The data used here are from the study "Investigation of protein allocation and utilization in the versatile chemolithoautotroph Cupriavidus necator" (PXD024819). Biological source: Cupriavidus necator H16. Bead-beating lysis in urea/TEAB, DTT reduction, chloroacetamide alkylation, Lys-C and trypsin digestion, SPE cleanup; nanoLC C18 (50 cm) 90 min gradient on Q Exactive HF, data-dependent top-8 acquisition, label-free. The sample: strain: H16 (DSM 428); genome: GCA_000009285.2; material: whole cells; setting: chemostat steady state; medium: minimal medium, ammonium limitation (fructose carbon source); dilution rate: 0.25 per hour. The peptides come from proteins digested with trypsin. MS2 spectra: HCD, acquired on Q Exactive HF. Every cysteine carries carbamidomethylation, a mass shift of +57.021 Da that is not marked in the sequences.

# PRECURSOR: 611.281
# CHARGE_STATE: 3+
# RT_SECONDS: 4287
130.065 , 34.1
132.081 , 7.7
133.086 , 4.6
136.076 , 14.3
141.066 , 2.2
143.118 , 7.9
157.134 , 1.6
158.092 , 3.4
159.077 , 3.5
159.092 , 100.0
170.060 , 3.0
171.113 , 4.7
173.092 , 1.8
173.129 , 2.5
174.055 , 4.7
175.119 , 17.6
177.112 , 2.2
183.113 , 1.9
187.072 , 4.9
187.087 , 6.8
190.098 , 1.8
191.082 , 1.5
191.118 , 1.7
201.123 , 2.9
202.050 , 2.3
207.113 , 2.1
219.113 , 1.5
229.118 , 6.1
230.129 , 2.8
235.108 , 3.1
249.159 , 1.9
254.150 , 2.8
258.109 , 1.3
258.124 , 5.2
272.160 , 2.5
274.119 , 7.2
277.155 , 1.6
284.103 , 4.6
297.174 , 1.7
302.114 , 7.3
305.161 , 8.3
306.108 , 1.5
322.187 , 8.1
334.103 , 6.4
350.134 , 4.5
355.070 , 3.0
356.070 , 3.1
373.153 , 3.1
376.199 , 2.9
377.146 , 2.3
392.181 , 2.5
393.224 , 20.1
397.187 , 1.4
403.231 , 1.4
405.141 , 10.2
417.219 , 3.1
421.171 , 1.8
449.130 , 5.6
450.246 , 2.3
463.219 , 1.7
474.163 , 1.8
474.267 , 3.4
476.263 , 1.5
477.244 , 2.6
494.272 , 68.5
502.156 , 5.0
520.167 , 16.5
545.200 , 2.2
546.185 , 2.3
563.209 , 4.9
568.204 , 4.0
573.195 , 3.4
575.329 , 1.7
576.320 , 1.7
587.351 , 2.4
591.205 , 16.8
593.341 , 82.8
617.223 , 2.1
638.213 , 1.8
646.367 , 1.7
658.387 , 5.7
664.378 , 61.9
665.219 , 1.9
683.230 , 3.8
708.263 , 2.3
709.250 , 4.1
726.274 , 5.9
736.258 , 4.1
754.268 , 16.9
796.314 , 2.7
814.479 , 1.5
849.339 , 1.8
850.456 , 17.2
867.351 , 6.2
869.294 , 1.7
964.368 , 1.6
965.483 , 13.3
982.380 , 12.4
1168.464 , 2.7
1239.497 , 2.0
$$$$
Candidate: ADW[+31.9898]DAYLDWAVTAFR [0.90]
PTMs: dioxidation on W3
Formula: C85H114N20O26
Matched intensity: 83%
Backbone bonds with an ion: 13 of 14
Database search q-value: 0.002
Source protein: 5-methyltetrahydropteroyltriglutamate--homocysteine methyltransferase (metE, Q0K0V6)
Location: 613-627
Fragment matches:
m/z 159.092: immonium W
m/z 593.341: y_5
m/z 494.272: y_4
m/z 664.378: y_6
m/z 393.224: y_3
m/z 175.119: y_1
m/z 850.456: y_7
m/z 754.268: b_6
m/z 591.205: b_5
m/z 520.167: b_4
m/z 136.076: immonium Y
m/z 965.483: y_8
m/z 982.380: b_8
m/z 405.141: b_3
m/z 305.161: y_2-NH3
m/z 322.187: y_2
m/z 143.118: internal-AV-CO
m/z 302.114: internal-DW
m/z 274.119: internal-DW-CO
m/z 334.103: internal-DW[+31.9898]
m/z 867.351: b_7
m/z 229.118: internal-LD
m/z 726.274: a_6
m/z 449.130: internal-DW[+31.9898]D
m/z 258.124: internal-WA
m/z 502.156: b_4-H2O
m/z 187.072: b_2
m/z 563.209: a_5
m/z 171.113: internal-AV
m/z 350.134: internal-DAY
m/z 736.258: b_6-H2O
m/z 568.204: internal-W[+31.9898]DAY
m/z 159.077: a_2
m/z 573.195: b_5-H2O
m/z 158.092: y_1-NH3
m/z 417.219: y_7-NH3 2+
m/z 373.153: internal-DWA
m/z 235.108: internal-AY
m/z 201.123: internal-VT
m/z 376.199: y_3-NH3
m/z 254.150: internal-AVT-H2O
m/z 230.129: internal-WA-CO
m/z 1168.464: b_9
m/z 477.244: y_4-NH3
m/z 392.181: internal-YLD
m/z 272.160: internal-AVT
m/z 173.129: internal-VT-CO
m/z 377.146: a_3
m/z 207.113: internal-AY-CO
m/z 1239.497: b_10
m/z 249.159: internal-YL-CO
m/z 183.113: internal-VT-H2O
m/z 849.339: b_7-H2O
m/z 173.092: internal-TA
m/z 191.118: internal-AF-CO
m/z 576.320: y_5-NH3
m/z 297.174: y_5 2+
m/z 463.219: internal-DAYL
m/z 575.329: y_5-H2O
m/z 646.367: y_6-H2O
m/z 964.368: b_8-H2O
m/z 277.155: internal-YL
m/z 476.263: y_4-H2O
m/z 219.113: internal-AF
m/z 306.108: internal-DW[+31.9898]-CO